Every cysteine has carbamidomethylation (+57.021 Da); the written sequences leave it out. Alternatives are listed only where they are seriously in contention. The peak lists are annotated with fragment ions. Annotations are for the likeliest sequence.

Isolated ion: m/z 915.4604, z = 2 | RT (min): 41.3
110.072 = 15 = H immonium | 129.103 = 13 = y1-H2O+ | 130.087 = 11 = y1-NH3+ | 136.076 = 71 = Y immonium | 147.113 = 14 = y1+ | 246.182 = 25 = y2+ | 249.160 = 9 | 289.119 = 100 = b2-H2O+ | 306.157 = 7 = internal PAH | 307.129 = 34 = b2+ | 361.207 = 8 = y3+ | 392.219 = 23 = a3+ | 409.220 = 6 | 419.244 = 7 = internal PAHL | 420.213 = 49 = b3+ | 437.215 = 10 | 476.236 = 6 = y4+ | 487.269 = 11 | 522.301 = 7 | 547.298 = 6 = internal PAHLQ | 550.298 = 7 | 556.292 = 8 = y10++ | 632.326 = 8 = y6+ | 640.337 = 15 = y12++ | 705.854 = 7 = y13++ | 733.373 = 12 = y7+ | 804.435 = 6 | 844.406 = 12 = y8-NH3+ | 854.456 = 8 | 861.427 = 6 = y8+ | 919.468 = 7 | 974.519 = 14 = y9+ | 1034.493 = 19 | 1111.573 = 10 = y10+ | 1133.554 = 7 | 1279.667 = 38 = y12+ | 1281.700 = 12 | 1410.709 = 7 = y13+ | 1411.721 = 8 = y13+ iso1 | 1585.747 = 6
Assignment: (+42.01)-TYIMPAHLQTGVDDVK (confidence 99%)
Modified residues: acetylation on the N-terminus
Molecular formula: C81H128N20O26S
Calculated mass: 1828.9029 Da
Intensity explained: 82%
Bond coverage: 12 of 15
Precursor neutral mass: 1828.906 Da
Order taken from the database: T1-Y2, P5-A6, G11-V12

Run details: The specimen is from Homo sapiens. The proteins had been digested by trypsin. Ions fragmented via HCD.